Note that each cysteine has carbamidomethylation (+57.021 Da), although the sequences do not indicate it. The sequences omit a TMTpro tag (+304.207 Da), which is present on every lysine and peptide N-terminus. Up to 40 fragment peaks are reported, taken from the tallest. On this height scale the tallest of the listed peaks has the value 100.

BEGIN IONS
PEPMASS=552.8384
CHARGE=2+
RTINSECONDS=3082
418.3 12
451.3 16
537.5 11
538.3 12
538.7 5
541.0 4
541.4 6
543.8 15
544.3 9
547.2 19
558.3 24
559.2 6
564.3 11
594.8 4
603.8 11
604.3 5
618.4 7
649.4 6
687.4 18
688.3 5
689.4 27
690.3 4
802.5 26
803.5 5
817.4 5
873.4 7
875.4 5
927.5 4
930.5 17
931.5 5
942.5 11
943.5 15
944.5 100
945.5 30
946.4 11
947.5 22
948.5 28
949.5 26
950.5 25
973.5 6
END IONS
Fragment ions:
b1+: 418.3
precursor-H2O++: 543.8
b2+: 547.2
y5+: 558.3
y5+ iso1: 559.2
b3+: 618.4
y6+: 687.4
y6+ iso1: 688.3
b4+: 689.4
b4+ iso1: 690.3
b5+: 802.5
b5+ iso1: 803.5
b6+: 930.5
b6+ iso1: 931.5
Assignment: LEAAIQR - 50%; LEAALQR - 50%
These differ only by I and L, which have the same mass.
Measured neutral mass: 1103.662 Da

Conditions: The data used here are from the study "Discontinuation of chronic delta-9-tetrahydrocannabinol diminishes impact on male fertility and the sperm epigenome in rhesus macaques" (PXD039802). Sample from Macaca mulatta. Experimental condition: run type: fraction series; material: seminal fluid; mixed conditions: pre-THC, moderate THC, heavy THC and post-discontinuation samples plus pooled reference. The protein sample was treated with trypsin for digestion. Spectra from Orbitrap Fusion. Fragment tolerance: 0.5 m/z.